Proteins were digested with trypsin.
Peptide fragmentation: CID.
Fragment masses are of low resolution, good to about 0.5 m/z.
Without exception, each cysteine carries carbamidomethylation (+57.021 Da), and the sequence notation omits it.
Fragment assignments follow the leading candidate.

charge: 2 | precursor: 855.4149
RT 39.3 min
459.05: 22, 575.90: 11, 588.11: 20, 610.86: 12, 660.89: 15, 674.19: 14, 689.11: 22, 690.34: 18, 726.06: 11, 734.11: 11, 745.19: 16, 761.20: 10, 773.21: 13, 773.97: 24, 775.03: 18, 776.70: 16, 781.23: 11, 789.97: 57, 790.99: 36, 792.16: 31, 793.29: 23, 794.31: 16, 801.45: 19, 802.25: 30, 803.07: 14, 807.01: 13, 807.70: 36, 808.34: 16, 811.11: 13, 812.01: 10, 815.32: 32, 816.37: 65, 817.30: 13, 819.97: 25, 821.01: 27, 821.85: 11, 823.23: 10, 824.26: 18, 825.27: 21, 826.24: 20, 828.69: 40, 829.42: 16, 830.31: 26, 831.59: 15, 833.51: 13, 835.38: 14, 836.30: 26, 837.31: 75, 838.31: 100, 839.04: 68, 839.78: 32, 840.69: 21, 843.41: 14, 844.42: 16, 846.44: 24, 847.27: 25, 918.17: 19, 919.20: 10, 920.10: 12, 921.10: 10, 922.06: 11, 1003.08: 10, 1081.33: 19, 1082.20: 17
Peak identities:
mz,ion
789.97,y7
790.99,y7 13C
846.44,parent-H2O^2
689.11,y6
459.05,y4
588.11,y5
1081.33,y9
918.17,y8
920.10,b7
919.20,y8 13C
Peptide: ELEEQYQTTEAQLK
Estimated probability: 0.99
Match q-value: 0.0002
Stretches of unproven order: E1-Q5, A11-K14